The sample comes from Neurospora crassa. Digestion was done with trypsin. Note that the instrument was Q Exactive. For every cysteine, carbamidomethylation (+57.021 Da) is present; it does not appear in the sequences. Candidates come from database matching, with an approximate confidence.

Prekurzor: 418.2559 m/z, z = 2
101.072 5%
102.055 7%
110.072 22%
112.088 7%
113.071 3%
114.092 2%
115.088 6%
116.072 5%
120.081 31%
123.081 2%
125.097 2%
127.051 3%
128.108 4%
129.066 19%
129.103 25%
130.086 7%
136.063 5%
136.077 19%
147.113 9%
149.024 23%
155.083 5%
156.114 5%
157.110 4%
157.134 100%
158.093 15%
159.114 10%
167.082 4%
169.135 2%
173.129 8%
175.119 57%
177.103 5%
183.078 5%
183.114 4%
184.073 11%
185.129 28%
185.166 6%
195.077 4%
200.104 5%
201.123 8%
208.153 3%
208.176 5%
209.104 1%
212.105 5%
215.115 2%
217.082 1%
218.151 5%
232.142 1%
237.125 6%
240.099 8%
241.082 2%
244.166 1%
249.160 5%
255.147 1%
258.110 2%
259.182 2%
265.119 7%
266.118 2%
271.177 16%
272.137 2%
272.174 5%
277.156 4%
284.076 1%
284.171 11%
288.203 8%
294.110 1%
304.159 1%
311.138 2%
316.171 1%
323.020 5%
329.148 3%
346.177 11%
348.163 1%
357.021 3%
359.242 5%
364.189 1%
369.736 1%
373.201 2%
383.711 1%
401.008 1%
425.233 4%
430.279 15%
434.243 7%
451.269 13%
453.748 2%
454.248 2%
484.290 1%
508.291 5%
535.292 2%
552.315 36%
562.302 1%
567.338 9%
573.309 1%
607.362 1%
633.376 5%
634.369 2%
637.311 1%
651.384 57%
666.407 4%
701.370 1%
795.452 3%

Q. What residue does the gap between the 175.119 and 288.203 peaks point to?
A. Delta = 113.084; match: leucine or isoleucine (L/I) (residue mass 113.084).

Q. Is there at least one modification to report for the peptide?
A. Negative.

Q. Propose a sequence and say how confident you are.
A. AIVTYLR (almost certain, 99%)

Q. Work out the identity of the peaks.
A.
ion	m/z
y_1	175.12
y_2	288.20
y_3	451.27
y_4	552.32
y_5	651.38
b_2	185.13
y_1-H2O	157.11
y_1-NH3	158.09
y_2-NH3	271.18
y_3-NH3	434.24
y_4-NH3	535.29
y_5-H2O	633.38
a_2	157.13
internal-VT-CO	173.13
internal-VT-H2O	183.11
internal-VT	201.12
internal-TY-CO	237.13
internal-YL-CO	249.16
internal-TY	265.12
internal-YL	277.16
internal-VTY-H2O	346.18
internal-VTY	364.19
R-NH3 immonium	112.09
Y immonium	136.08